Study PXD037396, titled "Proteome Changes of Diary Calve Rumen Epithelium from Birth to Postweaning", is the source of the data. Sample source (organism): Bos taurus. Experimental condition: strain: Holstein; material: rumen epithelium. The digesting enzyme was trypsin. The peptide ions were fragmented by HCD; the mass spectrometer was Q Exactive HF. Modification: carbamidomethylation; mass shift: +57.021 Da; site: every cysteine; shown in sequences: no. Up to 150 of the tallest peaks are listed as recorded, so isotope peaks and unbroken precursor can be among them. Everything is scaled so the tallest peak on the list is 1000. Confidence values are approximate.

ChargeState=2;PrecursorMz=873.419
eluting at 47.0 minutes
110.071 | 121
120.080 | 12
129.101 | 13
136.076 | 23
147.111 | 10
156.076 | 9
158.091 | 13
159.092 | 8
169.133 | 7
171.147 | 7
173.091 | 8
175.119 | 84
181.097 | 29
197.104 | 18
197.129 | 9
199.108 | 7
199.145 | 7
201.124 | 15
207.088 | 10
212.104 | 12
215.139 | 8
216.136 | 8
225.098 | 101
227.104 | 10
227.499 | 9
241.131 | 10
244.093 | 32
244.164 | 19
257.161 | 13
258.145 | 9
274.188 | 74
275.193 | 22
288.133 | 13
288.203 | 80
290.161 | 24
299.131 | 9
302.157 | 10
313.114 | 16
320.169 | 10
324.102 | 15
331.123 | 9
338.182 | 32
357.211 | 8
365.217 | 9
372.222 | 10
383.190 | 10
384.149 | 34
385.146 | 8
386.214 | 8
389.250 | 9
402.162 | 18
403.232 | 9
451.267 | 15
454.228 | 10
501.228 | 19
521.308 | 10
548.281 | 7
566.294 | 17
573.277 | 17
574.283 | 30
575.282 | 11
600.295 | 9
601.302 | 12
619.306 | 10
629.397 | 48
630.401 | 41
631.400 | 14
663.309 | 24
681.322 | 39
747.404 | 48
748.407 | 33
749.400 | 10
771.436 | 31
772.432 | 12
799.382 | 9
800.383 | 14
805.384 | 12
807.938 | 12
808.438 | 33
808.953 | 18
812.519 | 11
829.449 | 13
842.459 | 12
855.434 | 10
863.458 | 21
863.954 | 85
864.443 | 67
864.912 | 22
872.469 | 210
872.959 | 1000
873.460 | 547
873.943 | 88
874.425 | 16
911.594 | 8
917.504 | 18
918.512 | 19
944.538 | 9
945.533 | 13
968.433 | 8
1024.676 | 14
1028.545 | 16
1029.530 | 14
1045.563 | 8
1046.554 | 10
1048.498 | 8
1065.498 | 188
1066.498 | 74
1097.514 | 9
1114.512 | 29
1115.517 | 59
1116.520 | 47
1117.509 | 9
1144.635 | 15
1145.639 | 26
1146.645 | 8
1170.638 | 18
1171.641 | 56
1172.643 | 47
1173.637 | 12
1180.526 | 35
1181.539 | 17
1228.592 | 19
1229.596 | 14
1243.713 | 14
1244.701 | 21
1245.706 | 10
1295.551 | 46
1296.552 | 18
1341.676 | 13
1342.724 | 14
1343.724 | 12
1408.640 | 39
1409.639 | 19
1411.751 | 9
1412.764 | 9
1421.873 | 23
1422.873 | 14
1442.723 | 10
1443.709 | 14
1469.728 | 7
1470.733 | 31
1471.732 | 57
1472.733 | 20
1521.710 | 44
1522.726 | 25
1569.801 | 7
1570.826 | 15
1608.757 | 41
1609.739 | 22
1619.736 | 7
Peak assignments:
- 175.119: y1 +R
- 288.203: y2 +L
- 403.232: y3 +D
- 619.306: y5 +SE
- 805.384: y6 +W
- 1065.498: y8 +PY
- 1180.526: y9 +D
- 1295.551: y10 +D
- 1408.640: y11 +L
- 1521.710: y12 +L
- 1608.757: y13 +S
- 225.098: b2 +HS
- 338.182: b3 +L
- 451.267: b4 +L
- 566.294: b5 +D
- 681.322: b6 +D
- 158.091: y1-NH3
- 207.088: b2-H2O
- 320.169: b3-H2O
- 548.281: b5-H2O
- 663.309: b6-H2O
- 197.104: a2
- 201.124: internal SL
- 110.071: Imm-H
- 136.076: Imm-Y
- 159.092: Imm-W
- 1066.498: y8 13C
- 1181.539: y9 13C
- 1296.552: y10 13C
- 1409.639: y11 13C
- 1522.726: y12 13C
Sequences that fit:
  HSLLDDPYWSEDLR: good
Formula: C78H112N20O26; Monoisotopic mass: 1744.8057 Da; Explained intensity: 23%; Bonds covered: 11 of 13; Measured neutral mass: 1744.823 Da; Order taken from the database: P7-Y8, S10-E11
Likely co-fragmented peptide: DQSAVVVQGLPEGVAFK (2+), giving y1 147.111, b2 244.093, b3 331.123, y3 365.217, b4 402.162, b5 501.228, y5 521.308, b6 600.295, y7 747.404, y9 917.504, y10 1045.563, y11 1144.635, y12 1243.713